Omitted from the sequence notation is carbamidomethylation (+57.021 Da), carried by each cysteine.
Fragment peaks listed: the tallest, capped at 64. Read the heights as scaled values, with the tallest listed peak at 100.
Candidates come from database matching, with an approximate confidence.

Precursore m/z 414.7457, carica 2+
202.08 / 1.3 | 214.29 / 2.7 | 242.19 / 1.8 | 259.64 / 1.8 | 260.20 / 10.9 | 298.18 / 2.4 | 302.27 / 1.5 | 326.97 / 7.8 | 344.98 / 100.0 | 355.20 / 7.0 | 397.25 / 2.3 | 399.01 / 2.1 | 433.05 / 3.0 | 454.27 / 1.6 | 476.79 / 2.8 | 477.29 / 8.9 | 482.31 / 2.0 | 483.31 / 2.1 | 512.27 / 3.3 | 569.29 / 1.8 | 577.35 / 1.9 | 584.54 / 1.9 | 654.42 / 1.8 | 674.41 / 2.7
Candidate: GPK[Lactyl]VDIK
Estimated probability: 0.40
Other contenders: anything else [0.60]
Measured neutral mass: 827.477 Da
Marked peaks:
242.19,y2-H2O
260.20,y2
355.20,b3
454.27,b4
569.29,b5
674.41,y5

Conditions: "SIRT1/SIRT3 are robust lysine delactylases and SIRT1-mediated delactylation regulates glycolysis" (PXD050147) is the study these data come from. In terms of species, the sample is from Homo sapiens. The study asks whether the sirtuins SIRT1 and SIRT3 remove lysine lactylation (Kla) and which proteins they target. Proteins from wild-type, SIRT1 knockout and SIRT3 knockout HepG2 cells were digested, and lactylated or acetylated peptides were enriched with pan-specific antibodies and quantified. Conditions of this sample: strain: HepG2; material: cells; health: hepatoblastoma; genotype: SIRT1 knockout; extract: lysine lactylation peptide enrichment (pan anti-Kla). Digestion enzyme: trypsin. Instrument: Q Exactive HF (fragmentation by HCD).